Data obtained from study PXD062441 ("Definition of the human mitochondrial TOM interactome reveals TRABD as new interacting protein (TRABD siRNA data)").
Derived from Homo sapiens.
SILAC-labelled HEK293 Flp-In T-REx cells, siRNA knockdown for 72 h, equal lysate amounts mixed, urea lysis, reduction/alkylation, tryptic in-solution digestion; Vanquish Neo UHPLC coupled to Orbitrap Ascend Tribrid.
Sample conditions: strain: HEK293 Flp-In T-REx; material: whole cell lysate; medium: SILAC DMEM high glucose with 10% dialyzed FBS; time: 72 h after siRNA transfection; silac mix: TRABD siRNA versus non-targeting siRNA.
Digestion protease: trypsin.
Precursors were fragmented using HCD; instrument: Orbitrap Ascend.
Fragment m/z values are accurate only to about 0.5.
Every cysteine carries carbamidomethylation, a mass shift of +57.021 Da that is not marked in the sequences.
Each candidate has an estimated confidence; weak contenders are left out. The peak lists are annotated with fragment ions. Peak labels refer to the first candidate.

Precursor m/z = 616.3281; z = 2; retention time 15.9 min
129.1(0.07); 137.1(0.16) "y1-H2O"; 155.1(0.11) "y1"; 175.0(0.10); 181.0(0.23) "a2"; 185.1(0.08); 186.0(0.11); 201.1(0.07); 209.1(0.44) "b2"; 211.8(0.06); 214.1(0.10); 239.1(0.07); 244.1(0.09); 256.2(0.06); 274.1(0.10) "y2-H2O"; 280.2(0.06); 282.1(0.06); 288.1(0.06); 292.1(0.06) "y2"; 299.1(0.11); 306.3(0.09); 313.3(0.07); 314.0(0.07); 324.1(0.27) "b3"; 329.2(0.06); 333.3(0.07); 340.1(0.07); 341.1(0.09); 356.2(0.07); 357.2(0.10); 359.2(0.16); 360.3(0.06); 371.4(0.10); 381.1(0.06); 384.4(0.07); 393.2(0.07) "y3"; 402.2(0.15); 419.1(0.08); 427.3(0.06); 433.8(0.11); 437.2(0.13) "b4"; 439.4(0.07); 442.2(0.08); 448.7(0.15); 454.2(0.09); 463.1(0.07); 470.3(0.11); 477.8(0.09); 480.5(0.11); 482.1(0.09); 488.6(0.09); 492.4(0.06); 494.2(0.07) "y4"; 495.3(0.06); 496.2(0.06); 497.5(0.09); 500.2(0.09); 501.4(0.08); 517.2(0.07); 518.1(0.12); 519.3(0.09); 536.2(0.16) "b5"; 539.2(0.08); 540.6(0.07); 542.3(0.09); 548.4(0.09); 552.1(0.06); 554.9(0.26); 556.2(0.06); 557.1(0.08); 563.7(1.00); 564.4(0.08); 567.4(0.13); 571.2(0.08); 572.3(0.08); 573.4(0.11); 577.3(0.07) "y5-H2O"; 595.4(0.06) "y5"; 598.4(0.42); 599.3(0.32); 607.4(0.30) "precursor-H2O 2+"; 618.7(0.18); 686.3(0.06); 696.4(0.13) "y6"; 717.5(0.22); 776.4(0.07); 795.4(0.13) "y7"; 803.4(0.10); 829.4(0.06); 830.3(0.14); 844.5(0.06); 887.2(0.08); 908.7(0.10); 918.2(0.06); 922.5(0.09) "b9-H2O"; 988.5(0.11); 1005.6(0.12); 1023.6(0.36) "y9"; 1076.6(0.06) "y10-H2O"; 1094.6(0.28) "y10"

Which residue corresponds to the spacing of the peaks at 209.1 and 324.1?
A gap of 115.0 fits aspartate (D), residue mass 115.0.

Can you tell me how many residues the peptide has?
Residue count: 11.

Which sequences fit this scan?
HADIVTTTTHK[+8.0142]
Chance of being right: 99%

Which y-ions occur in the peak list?
y1, y2, y3, y4, y5, y6, y7, y9 and y10.

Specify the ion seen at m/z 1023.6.
m/z 1023.6 is y9: the last 9 residues (DIVTTTTHK), charge 1+.

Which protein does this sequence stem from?
Serine hydroxymethyltransferase, mitochondrial (SHMT2, P34897), residues 270 to 280.

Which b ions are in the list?
b2, b3, b4 and b5.